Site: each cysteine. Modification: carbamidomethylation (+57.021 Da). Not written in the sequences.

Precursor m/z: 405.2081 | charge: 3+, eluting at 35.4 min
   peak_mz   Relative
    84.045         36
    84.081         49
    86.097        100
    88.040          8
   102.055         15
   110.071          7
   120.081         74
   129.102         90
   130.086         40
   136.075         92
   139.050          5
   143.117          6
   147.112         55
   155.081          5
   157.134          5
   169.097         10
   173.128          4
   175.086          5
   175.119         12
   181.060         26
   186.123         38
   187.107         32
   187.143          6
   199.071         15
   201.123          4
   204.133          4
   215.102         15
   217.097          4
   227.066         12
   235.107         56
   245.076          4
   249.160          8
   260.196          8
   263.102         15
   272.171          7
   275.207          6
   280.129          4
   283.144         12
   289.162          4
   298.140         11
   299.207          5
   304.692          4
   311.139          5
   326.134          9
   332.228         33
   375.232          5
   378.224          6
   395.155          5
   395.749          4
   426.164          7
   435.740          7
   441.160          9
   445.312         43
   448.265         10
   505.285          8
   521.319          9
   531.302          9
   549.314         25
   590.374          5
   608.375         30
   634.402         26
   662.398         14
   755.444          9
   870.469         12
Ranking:
1) EDVDFYLGKK: confident, 99%
Error: -0.2 ppm
Explained intensity: 77%
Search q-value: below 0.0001
From protein: Uncharacterized protein (PHATRDRAFT_23687, B7GCP8)
Organism: Phaeodactylum tricornutum
Precursor neutral mass: 1212.602 Da
Order taken from the database: E1-D2
Fragment matches: 86.097 is immonium L/I; 136.075 is immonium Y; 129.102 is y1-18; 120.081 is immonium F; 235.107 is internal-DF-28; 147.112 is y1; 84.081 is immonium K-17; 445.312 is y4; 130.086 is y1-17; 186.123 is internal-GK; 84.045 is immonium E-18; 332.228 is y3; 187.107 is internal-DV-28; 608.375 is y5; 263.102 is internal-DF; 102.055 is a1; 215.102 is internal-DV; 227.066 is b2-18; 870.469 is y7; 283.144 is internal-FY-28; 326.134 is b3-18; 755.444 is y6; 441.160 is b4-18; 88.040 is immonium D; 435.740 is y7(2+); 426.164 is internal-DFY; 378.224 is y6(2+); 275.207 is y2; 311.139 is internal-FY; 299.207 is internal-LGK; 245.076 is b2; 304.692 is y5(2+)

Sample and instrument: Origin (species): Phaeodactylum tricornutum. Recorded for this sample: material: cells. The digesting enzyme was trypsin. The instrument was Q Exactive Plus.